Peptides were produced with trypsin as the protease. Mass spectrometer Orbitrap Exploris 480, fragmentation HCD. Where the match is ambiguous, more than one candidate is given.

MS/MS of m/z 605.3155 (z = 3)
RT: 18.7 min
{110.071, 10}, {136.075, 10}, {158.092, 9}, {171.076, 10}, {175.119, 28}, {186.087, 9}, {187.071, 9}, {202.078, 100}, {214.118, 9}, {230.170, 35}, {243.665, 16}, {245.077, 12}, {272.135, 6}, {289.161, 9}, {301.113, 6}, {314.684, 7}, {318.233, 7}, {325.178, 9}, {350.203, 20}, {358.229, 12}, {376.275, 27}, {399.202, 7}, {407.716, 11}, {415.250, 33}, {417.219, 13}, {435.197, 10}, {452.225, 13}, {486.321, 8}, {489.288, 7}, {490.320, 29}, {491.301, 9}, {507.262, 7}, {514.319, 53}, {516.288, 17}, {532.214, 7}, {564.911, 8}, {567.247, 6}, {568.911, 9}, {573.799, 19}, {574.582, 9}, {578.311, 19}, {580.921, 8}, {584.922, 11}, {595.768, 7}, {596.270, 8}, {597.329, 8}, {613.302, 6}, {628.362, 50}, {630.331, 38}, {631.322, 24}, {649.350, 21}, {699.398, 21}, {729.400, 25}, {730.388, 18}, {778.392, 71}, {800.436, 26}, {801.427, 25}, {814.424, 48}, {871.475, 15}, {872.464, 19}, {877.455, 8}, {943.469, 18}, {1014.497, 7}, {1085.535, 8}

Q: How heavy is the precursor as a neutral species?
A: 1812.925 Da, obtained as 3 × (m/z − 1.00728).

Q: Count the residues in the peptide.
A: Its length is 15 residues.

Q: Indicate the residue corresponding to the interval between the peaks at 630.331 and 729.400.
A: Delta = 99.069; match: valine (V) (residue mass 99.068).

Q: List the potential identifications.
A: [+229.1629]-QGVNADQ[+0.9840]AAVNVQNR
Confidence: 99%

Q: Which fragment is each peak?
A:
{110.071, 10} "?", {136.075, 10} "?", {158.092, 9} "y1-17", {171.076, 10} "?", {175.119, 28} "y1", {186.087, 9} "?", {187.071, 9} "?", {202.078, 100} "?", {214.118, 9} "?", {230.170, 35} "whole tag", {243.665, 16} "?", {245.077, 12} "?", {272.135, 6} "y2-17", {289.161, 9} "y2", {301.113, 6} "int. NAD", {314.684, 7} "?", {318.233, 7} "?", {325.178, 9} "?", {350.203, 20} "?", {358.229, 12} "b1", {376.275, 27} "?", {399.202, 7} "?", {407.716, 11} "?", {415.250, 33} "b2", {417.219, 13} "y3", {435.197, 10} "?", {452.225, 13} "?", {486.321, 8} "a3", {489.288, 7} "?", {490.320, 29} "?", {491.301, 9} "?", {507.262, 7} "?", {514.319, 53} "b3", {516.288, 17} "y4", {532.214, 7} "?", {564.911, 8} "?", {567.247, 6} "?", {568.911, 9} "?", {573.799, 19} "?", {574.582, 9} "?", {578.311, 19} "?", {580.921, 8} "?", {584.922, 11} "?", {595.768, 7} "?", {596.270, 8} "?", {597.329, 8} "?", {613.302, 6} "y5-17", {628.362, 50} "b4", {630.331, 38} "y5", {631.322, 24} "?", {649.350, 21} "?", {699.398, 21} "b5", {729.400, 25} "y6", {730.388, 18} "?", {778.392, 71} "?", {800.436, 26} "y7", {801.427, 25} "?", {814.424, 48} "b6", {871.475, 15} "y8", {872.464, 19} "?", {877.455, 8} "?", {943.469, 18} "b7", {1014.497, 7} "b8", {1085.535, 8} "b9"